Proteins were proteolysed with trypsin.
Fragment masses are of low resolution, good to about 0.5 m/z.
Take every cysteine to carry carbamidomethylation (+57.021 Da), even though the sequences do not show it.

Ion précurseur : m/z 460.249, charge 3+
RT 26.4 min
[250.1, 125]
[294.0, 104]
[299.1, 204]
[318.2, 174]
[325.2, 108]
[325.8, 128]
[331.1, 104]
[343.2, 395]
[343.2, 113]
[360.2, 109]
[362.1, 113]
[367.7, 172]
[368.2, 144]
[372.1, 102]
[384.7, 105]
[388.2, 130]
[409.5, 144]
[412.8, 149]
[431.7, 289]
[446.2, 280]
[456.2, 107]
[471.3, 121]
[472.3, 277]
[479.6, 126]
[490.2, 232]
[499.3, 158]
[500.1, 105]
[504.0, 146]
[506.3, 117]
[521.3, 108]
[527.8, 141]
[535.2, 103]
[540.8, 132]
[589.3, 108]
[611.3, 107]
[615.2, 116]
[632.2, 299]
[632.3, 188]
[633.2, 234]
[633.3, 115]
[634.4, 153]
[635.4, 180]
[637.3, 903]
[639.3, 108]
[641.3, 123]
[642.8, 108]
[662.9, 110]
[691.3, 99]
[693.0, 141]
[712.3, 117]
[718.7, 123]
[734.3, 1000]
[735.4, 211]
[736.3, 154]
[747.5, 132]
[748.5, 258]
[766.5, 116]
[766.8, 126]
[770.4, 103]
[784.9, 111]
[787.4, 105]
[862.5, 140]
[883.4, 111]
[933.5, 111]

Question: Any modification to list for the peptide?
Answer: Modifications to report: none.

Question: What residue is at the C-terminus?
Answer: It is lysine (K).

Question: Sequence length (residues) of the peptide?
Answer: Peptide length = 12 residues.

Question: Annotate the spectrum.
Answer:
* 343.2 = y_3 +PVK
* 471.3 = y_4 +K
* 634.4 = y_5 +Y
* 747.5 = y_6 +L
* 862.5 = y_7 +D
* 431.7 = y_7²⁺
* 933.5 = y_8 +A
* 540.8 = y_9²⁺ +F
* 641.3 = y_11²⁺ +SN
* 299.1 = b_3 +PSN
* 446.2 = b_4 +F
* 632.2 = b_6 +AD
* 325.2 = y_3-H2O
* 499.3 = b_5-H2O

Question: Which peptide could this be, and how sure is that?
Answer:
1. PSNFADLYKPVK, secure

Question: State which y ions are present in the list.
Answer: y3, y4, y5, y6, y7, y8, y9 and y11.

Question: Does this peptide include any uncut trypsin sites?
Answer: None present.

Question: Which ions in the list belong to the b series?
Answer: b3, b4 and b6.